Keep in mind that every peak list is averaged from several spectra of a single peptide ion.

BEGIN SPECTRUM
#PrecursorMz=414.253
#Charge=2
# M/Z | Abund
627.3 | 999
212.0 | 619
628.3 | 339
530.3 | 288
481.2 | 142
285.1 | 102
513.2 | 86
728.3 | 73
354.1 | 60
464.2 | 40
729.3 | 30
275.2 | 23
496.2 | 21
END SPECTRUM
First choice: VTPNIGVK
Confidence: 90%
Next best: -
Formula: C37H66N10O11; Monoisotopic mass: 826.4913 Da; Source protein: Small ribosomal subunit protein uS7cz/uS7cy (rps7-A, P12339); Position in protein: 69-76; Order taken from the database: N4-K8
Peak assignments: 530.3 is y5, 627.3 is y6, 728.3 is y7, 285.1 is y3-H2O, 513.2 is y5-NH3, 628.3 is y6 iso1, 729.3 is y7 iso1

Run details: The biological source of the sample is Zea mays. Fragmented using HCD. MS2 resolution: low (0.5 m/z tolerance).